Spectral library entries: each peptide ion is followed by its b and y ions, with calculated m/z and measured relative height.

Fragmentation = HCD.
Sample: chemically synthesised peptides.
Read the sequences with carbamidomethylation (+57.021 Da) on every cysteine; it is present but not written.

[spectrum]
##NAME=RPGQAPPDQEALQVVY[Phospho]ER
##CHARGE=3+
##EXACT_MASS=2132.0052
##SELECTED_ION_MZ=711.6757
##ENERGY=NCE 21
Product m/z	RelativeIntensity	annotation
175.119	70	y1
304.162	40	y2
437.197	210	y6++
493.739	110	y7++
510.278	70	b5
529.258	120	y8++
538.760	240	b10++
547.191	300	y3
574.278	820	b11++
630.820	770	b12++
646.260	690	y4
694.849	1000	b13++
744.384	950	b14++
745.328	630	y5
793.918	310	b15++
812.374	120	y13++
873.387	330	y6
986.471	200	y7
1057.508	50	y8
1076.512	70	b10
1147.549	120	b11
1260.633	130	b12

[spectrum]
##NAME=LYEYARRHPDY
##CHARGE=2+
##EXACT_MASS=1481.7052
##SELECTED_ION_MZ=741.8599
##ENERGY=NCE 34
Product m/z	RelativeIntensity	annotation
277.155	230	b2
297.108	60	y2
394.161	330	y3
406.197	100	b3
422.215	10	y6++
457.733	100	y7++
476.754	90	b7++
531.220	30	y4
539.265	180	y8++
545.283	120	b8++
569.261	20	b4
593.809	50	b9++
603.786	60	y9++
651.323	1000	b10++
685.318	50	y10++
687.321	60	y5
796.399	80	b6
952.500	80	b7

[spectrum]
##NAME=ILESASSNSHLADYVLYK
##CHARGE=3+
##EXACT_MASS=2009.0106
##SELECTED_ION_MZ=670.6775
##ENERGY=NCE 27
Product m/z	RelativeIntensity	annotation
147.113	40	y1
227.175	280	b2
310.176	60	y2
356.218	40	b3
423.260	50	y3
661.841	50	y11++
685.392	50	y5
705.357	60	y12++
748.873	170	y13++
784.391	150	y14++
800.419	20	y6
827.907	450	y15++
871.456	60	y7
892.429	1000	y16++
948.971	240	y17++
984.540	40	y8
1121.599	20	y9

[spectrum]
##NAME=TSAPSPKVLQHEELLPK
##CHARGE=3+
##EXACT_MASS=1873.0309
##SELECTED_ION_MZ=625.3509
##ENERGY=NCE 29
Product m/z	RelativeIntensity	annotation
147.113	96	y1
189.087	173	b2
244.166	596	y2
260.124	38	b3
357.250	58	y3
433.243	96	y7++
573.817	58	b11++
599.376	38	y5
603.348	19	y10++
638.338	38	b12++
667.396	38	y11++
702.859	135	b13++
715.922	346	y12++
728.419	77	y6
807.964	1000	y14++
815.944	115	b15++
843.483	308	y15++
865.478	96	y7
886.999	115	y16++
993.536	38	y8
1106.620	38	y9
1205.689	38	y10

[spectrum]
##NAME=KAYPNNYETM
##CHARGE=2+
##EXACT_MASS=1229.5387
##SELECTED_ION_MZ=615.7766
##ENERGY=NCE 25
Product m/z	RelativeIntensity	annotation
150.058	520	y1
200.139	70	b2
251.106	1000	y2
344.674	40	b6++
363.203	470	b3
380.149	40	y3
426.206	50	b7++
460.255	20	b4
490.727	80	b8++
541.251	180	b9++
543.212	20	y4
574.298	40	b5
688.341	230	b6
851.405	230	b7
868.351	260	y7
980.447	830	b8
1031.414	40	y8
1081.495	290	b9

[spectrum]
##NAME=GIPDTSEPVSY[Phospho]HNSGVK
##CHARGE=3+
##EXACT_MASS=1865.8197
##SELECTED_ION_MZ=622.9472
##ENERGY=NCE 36
Product m/z	RelativeIntensity	annotation
147.113	220	y1
171.113	110	b2
246.181	40	y2
303.203	50	y3
321.172	40	y6++
390.235	100	y4
442.687	30	y7++
486.203	200	y8++
504.278	160	y5
535.737	80	y9++
584.263	1000	y10++
641.337	190	y6
648.785	20	y11++
692.301	80	y12++
742.825	100	y13++
782.819	10	b14++
800.338	100	y14++
848.864	40	y15++
884.366	130	y7
971.398	610	y8
1070.467	120	y9
1167.519	640	y10
1383.594	30	y12
1484.642	10	y13

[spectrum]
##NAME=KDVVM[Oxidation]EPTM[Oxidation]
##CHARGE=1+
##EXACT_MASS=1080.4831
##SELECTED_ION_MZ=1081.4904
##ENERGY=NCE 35
Product m/z	RelativeIntensity	annotation
166.053	140	y1
244.129	190	b2
267.101	220	y2
343.198	190	b3
364.154	1000	y3
442.266	260	b4
493.196	80	y4
589.301	180	b5
640.232	70	y5
718.344	530	b6
815.397	30	b7
916.444	60	b8

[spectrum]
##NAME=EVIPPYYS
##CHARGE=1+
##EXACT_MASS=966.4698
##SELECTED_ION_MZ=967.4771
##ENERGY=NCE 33
Product m/z	RelativeIntensity	annotation
229.118	40	b2
269.113	30	y2
432.177	10	y3
529.229	120	y4
626.282	1000	y5

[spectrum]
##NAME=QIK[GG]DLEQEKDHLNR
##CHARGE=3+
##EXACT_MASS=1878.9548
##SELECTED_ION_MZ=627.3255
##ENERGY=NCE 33
Product m/z	RelativeIntensity	annotation
175.119	290	y1
242.150	80	b2
270.156	250	y4++
289.162	180	y2
327.670	80	y5++
391.717	240	y6++
402.246	290	y3
456.238	160	y7++
484.288	70	b3
520.268	180	y8++
539.305	960	y4
584.789	400	y9++
641.331	670	y10++
654.332	830	y5
698.844	1000	y11++
782.427	330	y6
819.913	560	y12++
876.455	120	y13++
911.469	310	y7
1039.528	150	y8
1168.571	90	y9

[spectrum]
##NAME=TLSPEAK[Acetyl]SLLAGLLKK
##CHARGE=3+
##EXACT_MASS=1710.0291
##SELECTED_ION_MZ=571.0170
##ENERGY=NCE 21
Product m/z	RelativeIntensity	annotation
215.139	150	b2
302.171	50	b3
705.440	300	y13++
748.956	1000	y14++
805.498	20	y15++

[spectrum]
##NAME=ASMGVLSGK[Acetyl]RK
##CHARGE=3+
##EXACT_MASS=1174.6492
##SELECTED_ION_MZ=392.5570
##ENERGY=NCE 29
Product m/z	RelativeIntensity	annotation
147.113	40	y1
159.076	230	b2
265.674	20	y4++
303.214	30	y2
309.190	180	y5++
365.732	500	y6++
415.266	150	y7++
443.777	940	y8++
473.319	40	y3
509.297	440	y9++
530.341	320	y4
552.813	280	y10++
617.373	1000	y5
730.457	830	y6
829.525	70	y7
886.547	330	y8

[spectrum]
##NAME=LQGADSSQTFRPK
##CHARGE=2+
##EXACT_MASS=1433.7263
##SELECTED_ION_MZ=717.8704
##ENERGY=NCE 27
Product m/z	RelativeIntensity	annotation
242.150	490	b2
244.166	170	y2
299.171	120	b3
370.208	70	b4
400.267	110	y3
475.756	30	y8++
485.235	130	b5
533.270	20	y9++
547.335	80	y4
568.788	20	y10++
596.291	40	b11++
597.299	410	y11++
648.383	160	y5
661.328	320	y12++
776.441	90	y6
787.358	30	b8
863.473	150	y7
950.505	270	y8
1065.532	300	y9
1136.569	60	y10
1191.575	120	b11
1193.591	1000	y11
1321.650	20	y12